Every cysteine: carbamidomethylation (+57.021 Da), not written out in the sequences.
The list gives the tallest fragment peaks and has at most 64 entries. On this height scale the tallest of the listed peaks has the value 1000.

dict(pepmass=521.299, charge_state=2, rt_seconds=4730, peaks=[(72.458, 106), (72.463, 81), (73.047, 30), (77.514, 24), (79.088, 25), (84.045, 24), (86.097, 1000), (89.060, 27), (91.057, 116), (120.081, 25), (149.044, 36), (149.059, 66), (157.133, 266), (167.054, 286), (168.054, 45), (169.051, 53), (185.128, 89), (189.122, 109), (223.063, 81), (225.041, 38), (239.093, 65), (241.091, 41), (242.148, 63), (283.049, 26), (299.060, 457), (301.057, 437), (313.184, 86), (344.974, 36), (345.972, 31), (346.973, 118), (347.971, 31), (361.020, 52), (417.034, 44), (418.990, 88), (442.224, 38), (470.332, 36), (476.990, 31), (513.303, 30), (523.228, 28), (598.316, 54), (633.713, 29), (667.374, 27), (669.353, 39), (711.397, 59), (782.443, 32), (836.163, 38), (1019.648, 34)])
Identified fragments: y2 at 189.122; b2 at 185.128; b3 at 242.148; b4 at 313.184; b7 at 598.316; b8 at 711.397; b9 at 782.443; a2 at 157.133; immonium E-H2O at 84.045; immonium L/I at 86.097
Best hit: AIGAVEGLAALG (99%)
Elemental formula: C46H80N12O15; Monoisotopic mass: 1040.5866 Da; Share of listed intensity explained: 39%; Protein match: Acetyl-coenzyme A carboxylase carboxyl transferase subunit alpha (accA, A0A0K2GBY5); Precursor neutral mass: 1040.583 Da; Order not shown by the fragments: A1-I2, V5-G7, L11-G12

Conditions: Sample organism: Nitrospira moscoviensis. The sample: run type: fraction series; strain: M-1; genome: NZ_CP011801.1; material: cells; medium: NOB mineral salts medium with nitrite; setting: membrane bioreactor, steady state; extract: soluble protein fraction, high pH reversed-phase fractionated; fraction: high pH fraction 5. The protein sample was treated with trypsin for digestion. Instrument | Q Exactive.